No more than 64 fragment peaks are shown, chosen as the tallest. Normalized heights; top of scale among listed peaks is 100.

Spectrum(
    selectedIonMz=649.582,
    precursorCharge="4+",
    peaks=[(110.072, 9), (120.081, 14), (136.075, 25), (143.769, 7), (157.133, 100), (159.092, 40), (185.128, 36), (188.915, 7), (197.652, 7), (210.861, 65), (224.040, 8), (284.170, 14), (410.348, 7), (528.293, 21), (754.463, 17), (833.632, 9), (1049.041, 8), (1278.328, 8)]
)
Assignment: AIVYENGPHVTTPEWM[+15.9949]LLPFHK
How sure: tentative, 60%
Precursor neutral mass: 2594.299 Da
Explained peaks:
110.072  imm(H)
120.081  imm(F)
136.075  imm(Y)
157.133  a2
159.092  imm(W)
185.128  b2
284.170  y2
528.293  y4
754.463  y6

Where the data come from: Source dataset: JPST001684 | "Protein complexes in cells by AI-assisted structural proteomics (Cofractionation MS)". Source species: Bacillus subtilis subsp. subtilis str. 168. Protease: trypsin. The experiment used Q Exactive as its mass spectrometer.